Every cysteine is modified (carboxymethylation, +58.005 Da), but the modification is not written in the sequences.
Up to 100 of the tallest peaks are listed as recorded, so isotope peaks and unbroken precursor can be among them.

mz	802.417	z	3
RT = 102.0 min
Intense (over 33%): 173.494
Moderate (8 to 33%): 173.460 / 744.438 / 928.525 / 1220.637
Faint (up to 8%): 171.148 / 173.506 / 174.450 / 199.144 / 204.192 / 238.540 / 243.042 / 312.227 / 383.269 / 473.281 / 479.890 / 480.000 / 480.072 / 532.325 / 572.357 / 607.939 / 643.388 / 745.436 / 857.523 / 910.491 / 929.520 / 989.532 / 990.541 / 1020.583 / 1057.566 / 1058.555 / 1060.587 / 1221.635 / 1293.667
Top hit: VGKTTYESYLGADYITAVANLR
Chance of being right: 0.90
Mods: none
Theoretical neutral mass: 2404.2274 Da
Backbone bonds with an ion: 6 of 21
Assignments: 744.438 (y7+) | 745.436 (y7+ isotope) | 473.281 (y4+) | 857.523 (y8+) | 572.357 (y5+) | 1020.583 (y9+) | 643.388 (y6+)

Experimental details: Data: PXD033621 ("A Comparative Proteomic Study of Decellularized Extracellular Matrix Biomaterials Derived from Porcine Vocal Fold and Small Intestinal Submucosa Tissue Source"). Sample from Sus scrofa. Conditions of this sample: material: vocal fold; treatment: native (not decellularized). The digestion used trypsin. For these measurements the instrument was Orbitrap Fusion.